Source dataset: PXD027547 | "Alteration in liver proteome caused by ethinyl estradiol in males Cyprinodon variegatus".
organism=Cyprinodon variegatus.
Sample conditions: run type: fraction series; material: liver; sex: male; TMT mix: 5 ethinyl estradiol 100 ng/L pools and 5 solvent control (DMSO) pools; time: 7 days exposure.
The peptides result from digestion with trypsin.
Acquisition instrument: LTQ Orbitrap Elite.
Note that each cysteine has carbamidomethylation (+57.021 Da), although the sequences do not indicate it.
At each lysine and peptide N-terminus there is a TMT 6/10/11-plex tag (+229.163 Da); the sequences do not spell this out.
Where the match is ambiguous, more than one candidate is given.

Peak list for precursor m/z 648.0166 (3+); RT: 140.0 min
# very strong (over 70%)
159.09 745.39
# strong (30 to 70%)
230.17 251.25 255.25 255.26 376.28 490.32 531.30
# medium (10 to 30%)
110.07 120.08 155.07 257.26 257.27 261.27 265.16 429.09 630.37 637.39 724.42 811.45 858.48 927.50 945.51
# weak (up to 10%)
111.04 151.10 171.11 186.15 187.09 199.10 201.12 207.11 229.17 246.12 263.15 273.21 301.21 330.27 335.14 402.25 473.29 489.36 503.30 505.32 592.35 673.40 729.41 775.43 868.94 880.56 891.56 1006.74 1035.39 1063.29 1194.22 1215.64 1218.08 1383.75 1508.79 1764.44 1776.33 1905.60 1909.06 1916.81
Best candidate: ATEVDLSWSSFNK (prob. 0.99)
PTMs: only the fixed ones | Calculated monoisotopic mass: 1941.0249 Da | Error: +1.6 ppm | Explained intensity: 57% | Bond coverage: 12 of 12 | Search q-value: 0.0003 | Protein match: Scinderin like b (A0A3Q2DR80) | Organism: Cyprinodon variegatus | Neutral mass: 1941.028 Da
Fragment assignments: 120.08 (Imm-F) | 159.09 (Imm-W) | 201.12 (int. LS) | 230.17 (intact tag) | 273.21 (a1) | 301.21 (b1) | 376.28 (y1) | 402.25 (b2) | 473.29 (y2-NH3) | 490.32 (y2) | 503.30 (a3) | 531.30 (b3) | 630.37 (b4) | 637.39 (y3) | 724.42 (y4) | 745.39 (b5) | 811.45 (y5) | 858.48 (b6) | 927.50 (b7-H2O) | 945.51 (b7)